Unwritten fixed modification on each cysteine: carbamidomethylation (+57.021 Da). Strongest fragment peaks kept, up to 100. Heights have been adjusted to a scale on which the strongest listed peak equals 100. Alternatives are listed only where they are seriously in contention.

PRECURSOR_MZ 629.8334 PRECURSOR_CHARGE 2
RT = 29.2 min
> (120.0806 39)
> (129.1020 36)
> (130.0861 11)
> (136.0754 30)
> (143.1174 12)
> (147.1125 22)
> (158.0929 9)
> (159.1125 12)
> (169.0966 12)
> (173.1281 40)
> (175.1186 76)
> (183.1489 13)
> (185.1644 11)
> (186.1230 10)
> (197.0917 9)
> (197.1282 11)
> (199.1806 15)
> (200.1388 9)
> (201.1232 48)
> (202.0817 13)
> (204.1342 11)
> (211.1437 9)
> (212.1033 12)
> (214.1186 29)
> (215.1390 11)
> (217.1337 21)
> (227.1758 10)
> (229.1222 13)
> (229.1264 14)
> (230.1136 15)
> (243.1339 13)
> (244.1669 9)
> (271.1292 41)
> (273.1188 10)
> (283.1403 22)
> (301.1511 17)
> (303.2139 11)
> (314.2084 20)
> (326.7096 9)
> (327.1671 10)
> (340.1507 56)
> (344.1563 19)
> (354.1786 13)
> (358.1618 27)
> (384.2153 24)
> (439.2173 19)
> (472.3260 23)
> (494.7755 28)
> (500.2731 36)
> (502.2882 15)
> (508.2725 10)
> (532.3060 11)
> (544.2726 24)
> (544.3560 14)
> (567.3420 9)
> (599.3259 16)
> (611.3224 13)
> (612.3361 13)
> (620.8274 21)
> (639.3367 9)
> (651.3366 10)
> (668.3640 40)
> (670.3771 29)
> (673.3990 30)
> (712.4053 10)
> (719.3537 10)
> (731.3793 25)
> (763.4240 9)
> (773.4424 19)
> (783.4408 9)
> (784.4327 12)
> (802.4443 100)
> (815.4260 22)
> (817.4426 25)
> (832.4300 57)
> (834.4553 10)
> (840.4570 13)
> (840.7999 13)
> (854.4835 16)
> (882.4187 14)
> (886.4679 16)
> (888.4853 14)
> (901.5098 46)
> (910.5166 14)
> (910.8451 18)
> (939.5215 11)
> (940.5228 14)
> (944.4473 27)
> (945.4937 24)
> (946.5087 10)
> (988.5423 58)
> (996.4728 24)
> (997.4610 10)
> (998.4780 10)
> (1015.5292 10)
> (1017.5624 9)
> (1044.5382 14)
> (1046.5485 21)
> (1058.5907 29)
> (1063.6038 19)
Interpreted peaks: [(175.1186, "y(1)"), (303.2139, "y(2)"), (544.3560, "y(4)"), (673.3990, "y(5)"), (802.4443, "y(6)"), (901.5098, "y(7)"), (988.5423, "y(8)"), (494.7755, "y(8)++"), (271.1292, "b(2)"), (358.1618, "b(3)"), (158.0929, "y(1)-NH3"), (784.4327, "y(6)-H2O"), (340.1507, "b(3)-H2O"), (439.2173, "b(4)-H2O"), (243.1339, "a(2)"), (620.8274, "parent-H2O++")]
Leading candidate: (+27.99)-ELSVEEQIKR
Probability: 0.85
Other contenders: other (0.15)
Chemical formula: C53H91N15O20
Error: -3.4 ppm
Intensity explained: 28%
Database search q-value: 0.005
Protein: LIM domain and actin-binding protein 1 (LIMA1, Q9UHB6)
Protein's organism: Homo sapiens
Residues whose order the peaks leave open: E1-L2, Q7-I8

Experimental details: Taxonomy: Homo sapiens. Sample details: strain: HEK-293T; material: cells; genotype: Flag-CDK4 overexpression; treatment: anti-Flag immunoprecipitation; time: 48 h after transfection; extract: Flag M2-agarose pull-down, SDS-PAGE. Digested with trypsin. Acquired on Orbitrap Fusion Lumos with HCD.